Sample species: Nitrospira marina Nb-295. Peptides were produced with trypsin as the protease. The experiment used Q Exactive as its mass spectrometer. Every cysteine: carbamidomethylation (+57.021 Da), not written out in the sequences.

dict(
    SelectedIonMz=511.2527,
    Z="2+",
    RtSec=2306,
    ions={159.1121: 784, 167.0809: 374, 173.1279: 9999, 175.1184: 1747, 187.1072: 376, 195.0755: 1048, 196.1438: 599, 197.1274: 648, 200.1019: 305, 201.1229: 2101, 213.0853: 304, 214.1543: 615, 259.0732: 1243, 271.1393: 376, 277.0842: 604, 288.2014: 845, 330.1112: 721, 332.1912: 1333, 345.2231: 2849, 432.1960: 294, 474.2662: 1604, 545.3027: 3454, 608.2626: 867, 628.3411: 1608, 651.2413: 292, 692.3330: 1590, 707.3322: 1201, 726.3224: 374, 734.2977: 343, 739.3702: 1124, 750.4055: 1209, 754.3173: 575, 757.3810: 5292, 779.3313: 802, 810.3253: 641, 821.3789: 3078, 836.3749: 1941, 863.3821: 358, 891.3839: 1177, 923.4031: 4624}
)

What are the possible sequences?
SIEM[Oxidation]AEGLR, probability 0.99

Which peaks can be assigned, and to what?
m/z 173.13: a2
m/z 757.38: y7-CH4SO
m/z 545.30: y5
m/z 821.38: y7
m/z 345.22: y3
m/z 201.12: b2
m/z 175.12: y1
m/z 628.34: y6-CH4SO
m/z 474.27: y4
m/z 692.33: y6
m/z 259.07: internal-EM[Oxidation]-H2O
m/z 288.20: y2
m/z 277.08: internal-EM[Oxidation]
m/z 734.30: b7

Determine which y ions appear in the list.
y1, y2, y3, y4, y5, y6 and y7.